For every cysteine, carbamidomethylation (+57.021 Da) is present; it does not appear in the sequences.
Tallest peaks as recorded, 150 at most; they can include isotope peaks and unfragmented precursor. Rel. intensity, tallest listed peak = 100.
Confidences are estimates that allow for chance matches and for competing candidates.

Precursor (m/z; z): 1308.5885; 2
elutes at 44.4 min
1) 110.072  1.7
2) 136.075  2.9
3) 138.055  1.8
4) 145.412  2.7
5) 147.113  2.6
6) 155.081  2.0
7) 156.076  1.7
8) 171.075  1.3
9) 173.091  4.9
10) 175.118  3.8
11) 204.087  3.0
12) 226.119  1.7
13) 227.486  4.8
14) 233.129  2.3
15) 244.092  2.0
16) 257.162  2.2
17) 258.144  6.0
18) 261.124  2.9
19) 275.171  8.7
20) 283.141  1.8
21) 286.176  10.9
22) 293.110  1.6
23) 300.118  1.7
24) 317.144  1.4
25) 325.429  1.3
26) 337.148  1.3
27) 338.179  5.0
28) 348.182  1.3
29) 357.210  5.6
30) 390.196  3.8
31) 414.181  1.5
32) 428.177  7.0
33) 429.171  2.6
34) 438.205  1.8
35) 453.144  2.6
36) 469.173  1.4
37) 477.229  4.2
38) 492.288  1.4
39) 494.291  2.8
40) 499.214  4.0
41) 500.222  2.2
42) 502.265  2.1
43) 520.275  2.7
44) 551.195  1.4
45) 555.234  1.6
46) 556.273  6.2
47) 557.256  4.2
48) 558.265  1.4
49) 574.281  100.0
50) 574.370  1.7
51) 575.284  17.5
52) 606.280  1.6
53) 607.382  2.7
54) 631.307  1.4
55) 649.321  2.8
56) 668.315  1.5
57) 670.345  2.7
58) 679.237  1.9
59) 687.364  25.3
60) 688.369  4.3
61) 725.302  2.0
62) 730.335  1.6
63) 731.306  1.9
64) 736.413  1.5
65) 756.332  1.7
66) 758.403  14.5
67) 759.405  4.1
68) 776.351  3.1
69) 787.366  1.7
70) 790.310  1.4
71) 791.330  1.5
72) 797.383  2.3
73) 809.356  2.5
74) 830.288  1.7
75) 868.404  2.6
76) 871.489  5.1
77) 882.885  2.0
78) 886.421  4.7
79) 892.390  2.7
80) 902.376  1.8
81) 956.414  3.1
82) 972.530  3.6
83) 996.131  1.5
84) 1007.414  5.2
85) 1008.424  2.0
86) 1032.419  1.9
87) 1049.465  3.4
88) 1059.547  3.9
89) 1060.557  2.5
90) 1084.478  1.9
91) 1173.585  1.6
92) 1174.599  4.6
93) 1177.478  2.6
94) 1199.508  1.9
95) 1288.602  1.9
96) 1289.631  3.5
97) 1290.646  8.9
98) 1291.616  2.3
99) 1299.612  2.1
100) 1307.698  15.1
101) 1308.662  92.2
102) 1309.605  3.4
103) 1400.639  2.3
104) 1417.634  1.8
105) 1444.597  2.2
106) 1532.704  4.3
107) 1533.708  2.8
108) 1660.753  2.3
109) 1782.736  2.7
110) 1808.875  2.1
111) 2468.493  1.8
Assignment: TALAYECFQDQDN(deam)STLALPSDQK 0.95
Mods: deamidation on N13 | Chemical formula: C111H170N28O43S | Error: -2.8 ppm | Intensity explained: 54% | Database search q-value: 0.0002 | Source protein: Plakophilin-1 (PKP1, Q28161) | Position in protein: 8-30 | Protein's organism: Bos taurus | Stretches of unproven order: T1-A2
Assigned peaks: 136.075: Imm-Y | 147.113: y1 | 155.081: b2-H2O | 173.091: b2 | 244.092: int. QD | 257.162: y2-H2O | 258.144: y2-NH3 | 275.171: y2 | 286.176: b3 | 300.118: int. PSD | 357.210: b4 | 390.196: y3 | 428.177: int. PSDQ | 453.144: int. YEC | 477.229: y4 | 502.265: b5-H2O | 520.275: b5 | 556.273: y5-H2O | 557.256: y5-NH3 | 574.281: y5 | 575.284: y5 M+1 | 631.307: b6-H2O | 649.321: b6 | 670.345: y6-NH3 | 687.364: y6 | 688.369: y6 M+1 | 758.403: y7 | 759.405: y7 M+1 | 791.330: b7-H2O | 809.356: b7 | 871.489: y8 | 956.414: b8 | 972.530: y9 | 1059.547: y10 | 1060.557: y10 M+1 | 1084.478: b9 | 1174.599: y11 | 1199.508: b10 | 1289.631: y12 | 1400.639: y13-NH3 | 1532.704: y14 | 1533.708: y14 M+1 | 1660.753: y15

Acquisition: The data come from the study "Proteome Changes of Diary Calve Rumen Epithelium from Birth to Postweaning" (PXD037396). Derived from Bos taurus. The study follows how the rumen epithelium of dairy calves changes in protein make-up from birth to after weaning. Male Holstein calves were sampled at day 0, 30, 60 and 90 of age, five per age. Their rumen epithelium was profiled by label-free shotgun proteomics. Sample details: strain: Holstein; material: rumen epithelium. Digested with trypsin. MS instrument: Q Exactive HF | fragmentation: HCD.